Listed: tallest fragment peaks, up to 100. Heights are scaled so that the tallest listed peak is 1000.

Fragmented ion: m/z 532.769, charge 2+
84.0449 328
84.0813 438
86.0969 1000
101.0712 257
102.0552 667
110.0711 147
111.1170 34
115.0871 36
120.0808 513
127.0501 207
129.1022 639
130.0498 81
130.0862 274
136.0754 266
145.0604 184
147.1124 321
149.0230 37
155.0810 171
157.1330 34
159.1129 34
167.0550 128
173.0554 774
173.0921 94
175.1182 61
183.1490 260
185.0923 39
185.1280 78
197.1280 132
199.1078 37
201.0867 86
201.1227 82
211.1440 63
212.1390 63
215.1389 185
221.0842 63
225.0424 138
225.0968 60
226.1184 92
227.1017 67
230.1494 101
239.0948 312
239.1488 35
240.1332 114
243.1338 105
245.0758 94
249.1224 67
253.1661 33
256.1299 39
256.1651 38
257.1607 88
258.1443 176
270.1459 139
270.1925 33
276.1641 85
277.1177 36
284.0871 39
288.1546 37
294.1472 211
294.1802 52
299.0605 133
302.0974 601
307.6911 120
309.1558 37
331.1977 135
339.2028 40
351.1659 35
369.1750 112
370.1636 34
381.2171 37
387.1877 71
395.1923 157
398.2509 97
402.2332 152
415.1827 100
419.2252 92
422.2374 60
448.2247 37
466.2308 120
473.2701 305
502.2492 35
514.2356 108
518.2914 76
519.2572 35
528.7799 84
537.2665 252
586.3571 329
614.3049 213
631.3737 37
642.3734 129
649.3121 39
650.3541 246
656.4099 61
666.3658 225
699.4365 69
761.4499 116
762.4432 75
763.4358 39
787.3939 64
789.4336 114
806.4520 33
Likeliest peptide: GDEILAATM[+15.9949]K
Estimated confidence: near certain, 99%
PTMs: oxidation on M9 | Calculated mass: 1063.5220 Da | Share of listed intensity explained: 52% | Bonds covered: 8 of 9 | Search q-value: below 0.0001 | Taxon: Homo sapiens | Precursor neutral mass: 1063.523 Da | Residues whose order the peaks leave open: G1-D2
Assignments: immonium E-H2O 84.0449, immonium K-NH3 84.0813, immonium L/I 86.0969, immonium E 102.0552, y1-H2O 129.1022, y1-NH3 130.0862, a2 145.0604, y1 147.1124, b2 173.0554, y2-CH4SO 230.1494, int(LAA) 256.1651, y2-NH3 277.1177, b3-H2O 284.0871, y2 294.1472, b3 302.0974, y3-CH4SO 331.1977, a4 387.1877, y3 395.1923, y4-CH4SO 402.2332, b4 415.1827, y4-H2O 448.2247, y4 466.2308, y5-CH4SO 473.2701, y5-H2O 519.2572, y5 537.2665, y6-CH4SO 586.3571, y6 650.3541, y7-CH4SO 699.4365, y7 763.4358

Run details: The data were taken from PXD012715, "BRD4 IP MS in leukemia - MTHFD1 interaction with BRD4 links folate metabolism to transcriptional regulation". The biological material was derived from Homo sapiens. The peptides come from proteins digested with trypsin. MS2 spectra: HCD, acquired on Q Exactive.